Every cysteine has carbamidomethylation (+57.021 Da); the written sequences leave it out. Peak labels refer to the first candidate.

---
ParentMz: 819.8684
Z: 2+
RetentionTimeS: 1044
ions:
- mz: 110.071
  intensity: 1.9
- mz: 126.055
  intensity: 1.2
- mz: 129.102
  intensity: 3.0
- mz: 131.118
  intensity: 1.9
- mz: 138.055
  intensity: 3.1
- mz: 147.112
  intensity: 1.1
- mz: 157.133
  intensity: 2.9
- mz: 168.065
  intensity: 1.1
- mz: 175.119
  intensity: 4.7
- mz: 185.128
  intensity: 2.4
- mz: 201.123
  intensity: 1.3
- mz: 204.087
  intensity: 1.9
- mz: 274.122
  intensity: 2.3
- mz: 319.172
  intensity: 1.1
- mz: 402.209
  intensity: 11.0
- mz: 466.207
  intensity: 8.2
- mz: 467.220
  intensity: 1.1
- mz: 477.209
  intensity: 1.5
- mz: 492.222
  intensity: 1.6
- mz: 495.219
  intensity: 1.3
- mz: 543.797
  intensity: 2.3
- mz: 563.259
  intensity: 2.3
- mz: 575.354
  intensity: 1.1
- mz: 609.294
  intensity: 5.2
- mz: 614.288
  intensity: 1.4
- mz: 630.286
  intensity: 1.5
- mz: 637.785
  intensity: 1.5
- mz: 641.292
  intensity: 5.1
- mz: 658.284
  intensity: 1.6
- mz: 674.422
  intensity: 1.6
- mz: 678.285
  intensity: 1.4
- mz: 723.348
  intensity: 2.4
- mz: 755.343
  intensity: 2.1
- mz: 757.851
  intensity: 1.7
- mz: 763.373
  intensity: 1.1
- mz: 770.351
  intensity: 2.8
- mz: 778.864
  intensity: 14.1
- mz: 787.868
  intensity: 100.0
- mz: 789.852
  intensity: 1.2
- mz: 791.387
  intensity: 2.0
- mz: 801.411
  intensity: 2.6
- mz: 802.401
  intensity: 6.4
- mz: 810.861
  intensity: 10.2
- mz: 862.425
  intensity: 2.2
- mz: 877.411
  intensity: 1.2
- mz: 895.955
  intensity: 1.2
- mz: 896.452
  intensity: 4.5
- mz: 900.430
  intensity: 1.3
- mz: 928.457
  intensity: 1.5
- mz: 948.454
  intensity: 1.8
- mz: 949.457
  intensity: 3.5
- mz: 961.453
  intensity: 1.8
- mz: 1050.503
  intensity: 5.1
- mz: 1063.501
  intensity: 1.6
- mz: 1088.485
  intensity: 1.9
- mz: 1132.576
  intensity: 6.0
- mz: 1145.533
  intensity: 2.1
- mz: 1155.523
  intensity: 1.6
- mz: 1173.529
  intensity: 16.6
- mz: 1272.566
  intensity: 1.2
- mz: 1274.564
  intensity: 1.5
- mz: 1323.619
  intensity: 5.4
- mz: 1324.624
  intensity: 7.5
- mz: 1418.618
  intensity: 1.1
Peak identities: 175.119 = y1 +R, 319.172 = y3 +GS, 466.207 = y4 +M[Oxidation], 678.285 = y6 +PD, 641.292 = y10^2, 755.343 = y12^2 +VE, 495.219 = b4, 658.284 = b5 +Y, 961.453 = b7 +FR, 1173.529 = b9 +PD, 402.209 = y4-CH4SO, 614.288 = y6-CH4SO, 609.294 = y10-CH4SO^2, 723.348 = y12-CH4SO^2, 477.209 = b4-H2O, 1155.523 = b9-H2O, 201.123 = a2, 630.286 = a5, 1145.533 = a9, 787.868 = parent-CH4SO^2, 810.861 = parent-H2O^2, 110.071 = imm. H
Hits:
1) EVEHYFRPDM[Oxidation]GSR [almost certain, 99%]
Modified residues: oxidation on M10 | Molecular formula: C70H103N21O23S | Calculated monoisotopic mass: 1637.7256 Da | Error: -2.1 ppm | Matched intensity: 62% | Backbone bonds with an ion: 8 of 12 | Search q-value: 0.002 | Protein's organism: Homo sapiens | Precursor neutral mass: 1637.722 Da

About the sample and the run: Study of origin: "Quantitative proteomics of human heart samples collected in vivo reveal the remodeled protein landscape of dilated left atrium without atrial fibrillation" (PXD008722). The sample analysed here came from Homo sapiens. Sample conditions: material: right atrium biopsy; clinical group: mitral valve regurgitation; fraction: 10. enzyme=trypsin. Instrument = Q Exactive; fragmentation = HCD.